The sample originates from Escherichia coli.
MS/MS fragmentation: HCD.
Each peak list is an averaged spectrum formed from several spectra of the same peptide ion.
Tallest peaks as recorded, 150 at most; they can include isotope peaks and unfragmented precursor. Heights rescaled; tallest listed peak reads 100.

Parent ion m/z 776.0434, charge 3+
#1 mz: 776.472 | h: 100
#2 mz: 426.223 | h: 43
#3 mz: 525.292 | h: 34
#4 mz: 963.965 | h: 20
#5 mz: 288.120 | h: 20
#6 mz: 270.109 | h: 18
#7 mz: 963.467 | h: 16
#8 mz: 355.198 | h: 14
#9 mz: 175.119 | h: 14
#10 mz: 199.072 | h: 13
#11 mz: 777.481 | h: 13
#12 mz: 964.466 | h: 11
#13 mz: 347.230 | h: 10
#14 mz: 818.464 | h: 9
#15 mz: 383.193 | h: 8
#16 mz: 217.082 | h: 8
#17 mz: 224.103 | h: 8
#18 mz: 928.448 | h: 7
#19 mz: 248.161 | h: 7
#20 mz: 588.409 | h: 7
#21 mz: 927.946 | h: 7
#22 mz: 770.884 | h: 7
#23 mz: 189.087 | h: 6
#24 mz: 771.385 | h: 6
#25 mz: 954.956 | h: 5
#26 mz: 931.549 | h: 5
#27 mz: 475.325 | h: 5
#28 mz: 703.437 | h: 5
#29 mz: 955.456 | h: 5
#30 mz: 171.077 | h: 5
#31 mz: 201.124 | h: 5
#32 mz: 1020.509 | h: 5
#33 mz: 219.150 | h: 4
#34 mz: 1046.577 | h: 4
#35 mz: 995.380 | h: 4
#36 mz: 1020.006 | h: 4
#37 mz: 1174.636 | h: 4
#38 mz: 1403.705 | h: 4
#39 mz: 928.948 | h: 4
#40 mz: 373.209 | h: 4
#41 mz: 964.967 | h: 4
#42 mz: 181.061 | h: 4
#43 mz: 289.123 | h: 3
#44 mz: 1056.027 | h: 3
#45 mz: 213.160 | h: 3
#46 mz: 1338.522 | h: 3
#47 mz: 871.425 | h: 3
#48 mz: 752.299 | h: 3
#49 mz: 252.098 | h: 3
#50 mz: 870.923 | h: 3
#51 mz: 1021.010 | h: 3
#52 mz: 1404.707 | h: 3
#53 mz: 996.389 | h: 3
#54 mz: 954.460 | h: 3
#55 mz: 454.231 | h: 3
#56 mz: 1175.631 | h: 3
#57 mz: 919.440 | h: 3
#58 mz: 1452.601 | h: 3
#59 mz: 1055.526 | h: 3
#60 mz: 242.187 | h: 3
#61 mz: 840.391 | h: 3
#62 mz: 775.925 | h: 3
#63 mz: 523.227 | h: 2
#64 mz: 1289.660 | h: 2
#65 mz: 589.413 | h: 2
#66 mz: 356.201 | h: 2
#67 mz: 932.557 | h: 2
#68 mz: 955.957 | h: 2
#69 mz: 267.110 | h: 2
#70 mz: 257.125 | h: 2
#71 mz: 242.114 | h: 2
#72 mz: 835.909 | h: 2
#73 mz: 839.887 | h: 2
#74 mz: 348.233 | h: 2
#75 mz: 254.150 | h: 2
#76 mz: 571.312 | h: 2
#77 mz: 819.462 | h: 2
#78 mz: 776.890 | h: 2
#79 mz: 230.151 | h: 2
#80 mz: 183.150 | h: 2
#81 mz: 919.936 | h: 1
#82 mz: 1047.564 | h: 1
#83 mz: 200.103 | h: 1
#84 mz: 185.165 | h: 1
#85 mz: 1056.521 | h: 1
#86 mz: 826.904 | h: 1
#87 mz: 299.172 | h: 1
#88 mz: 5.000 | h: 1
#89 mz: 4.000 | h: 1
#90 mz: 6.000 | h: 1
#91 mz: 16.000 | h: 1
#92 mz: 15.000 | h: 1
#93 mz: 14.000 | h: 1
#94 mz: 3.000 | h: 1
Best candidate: ESAIANAEHNDGADIDDLKVTK
How sure: confident
Mods: none
Elemental formula: C96H156N28O39
Monoisotopic mass: 2325.1084 Da
Share of listed intensity explained: 50%
From protein: Large ribosomal subunit protein uL22 (rplV, P61175)
Organism: Escherichia coli
Explained peaks:
m/z 248.161: y2
m/z 347.230: y3
m/z 475.325: y4
m/z 588.409: y5
m/z 703.437: y6
m/z 818.464: y7
m/z 931.549: y8
m/z 1046.577: y9
m/z 1174.636: y11
m/z 1289.660: y12
m/z 1403.705: y13
m/z 770.884: y14^2
m/z 870.923: y16^2
m/z 927.946: y17^2
m/z 963.467: y18^2
m/z 1020.006: y19^2
m/z 1055.526: y20^2
m/z 217.082: b2
m/z 288.120: b3
m/z 230.151: y2-18
m/z 919.440: y17-17^2
m/z 954.460: y18-18^2
m/z 954.956: y18-17^2
m/z 199.072: b2-18
m/z 270.109: b3-18
m/z 383.193: b4-18
m/z 454.231: b5-18
m/z 189.087: a2
m/z 201.124: int VT
m/z 242.187: int LK
m/z 257.125: int ANA
m/z 267.110: int EH
m/z 299.172: int IAN
m/z 289.123: b3+i
m/z 348.233: y3+i
m/z 589.413: y5+i
m/z 771.385: y14^2+i
m/z 819.462: y7+i
m/z 871.425: y16^2+i
m/z 919.936: y17-17^2+i
m/z 928.448: y17^2+i
m/z 928.948: y17^2+2i
m/z 932.557: y8+i
m/z 955.456: y18-17^2+i
m/z 955.957: y18-17^2+2i
m/z 963.965: y18^2+i
m/z 964.466: y18^2+2i
m/z 964.967: y18^2+3i
m/z 1020.509: y19^2+i
m/z 1021.010: y19^2+2i
m/z 1047.564: y9+i
m/z 1056.027: y20^2+i
m/z 1056.521: y20^2+2i
m/z 1175.631: y11+i
m/z 1404.707: y13+i